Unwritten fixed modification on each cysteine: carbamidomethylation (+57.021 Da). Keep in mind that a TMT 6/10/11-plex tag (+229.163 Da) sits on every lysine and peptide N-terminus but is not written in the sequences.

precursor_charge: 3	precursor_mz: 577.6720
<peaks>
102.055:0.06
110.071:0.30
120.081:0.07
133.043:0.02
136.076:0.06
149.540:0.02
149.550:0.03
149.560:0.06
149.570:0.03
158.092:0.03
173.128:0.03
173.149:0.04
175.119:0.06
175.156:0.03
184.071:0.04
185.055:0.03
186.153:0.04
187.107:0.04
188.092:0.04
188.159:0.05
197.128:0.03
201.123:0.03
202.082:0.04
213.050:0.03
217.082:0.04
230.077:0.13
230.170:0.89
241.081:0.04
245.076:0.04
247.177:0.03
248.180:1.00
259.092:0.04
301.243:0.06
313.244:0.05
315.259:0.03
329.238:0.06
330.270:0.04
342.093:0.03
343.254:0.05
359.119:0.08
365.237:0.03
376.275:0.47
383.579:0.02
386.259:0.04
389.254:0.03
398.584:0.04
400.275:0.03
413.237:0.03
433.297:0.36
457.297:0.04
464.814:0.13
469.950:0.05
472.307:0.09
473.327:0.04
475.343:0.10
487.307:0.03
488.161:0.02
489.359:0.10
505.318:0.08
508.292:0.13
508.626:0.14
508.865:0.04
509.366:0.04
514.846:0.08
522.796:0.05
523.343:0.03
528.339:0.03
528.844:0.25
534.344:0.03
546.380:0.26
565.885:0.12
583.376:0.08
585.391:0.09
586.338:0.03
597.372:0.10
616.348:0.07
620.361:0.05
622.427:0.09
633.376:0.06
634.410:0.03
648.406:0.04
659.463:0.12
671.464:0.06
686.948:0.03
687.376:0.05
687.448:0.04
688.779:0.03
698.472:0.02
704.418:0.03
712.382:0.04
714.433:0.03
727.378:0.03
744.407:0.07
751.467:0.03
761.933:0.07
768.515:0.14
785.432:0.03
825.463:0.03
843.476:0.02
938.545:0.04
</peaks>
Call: LNEQASEQILK, 0.90
PTMs: only the fixed ones
Elemental formula: C70[13C]8H133N17[15N]2O24
Theoretical neutral mass: 1729.9980 Da
Bonds covered: 6 of 10
Source protein: Uncharacterized protein (A0A8D0YNH5)
Species: Sus scrofa
Precursor neutral mass: 1729.994 Da
Residues the ladder does not order: Q4-A5, S6-I9
Ion assignments: 102.055: imm. E; 230.170: whole tag; 315.259: a1; 343.254: b1; 376.275: y1; 457.297: b2; 489.359: y2; 586.338: b3; 785.432: b5

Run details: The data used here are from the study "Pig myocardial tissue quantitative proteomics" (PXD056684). Taxon: Sus scrofa domesticus. The sample: strain: Large White; material: myocardial tissue. Proteolysis was carried out with trypsin. Fragment spectra were generated by HCD and measured on Orbitrap Fusion.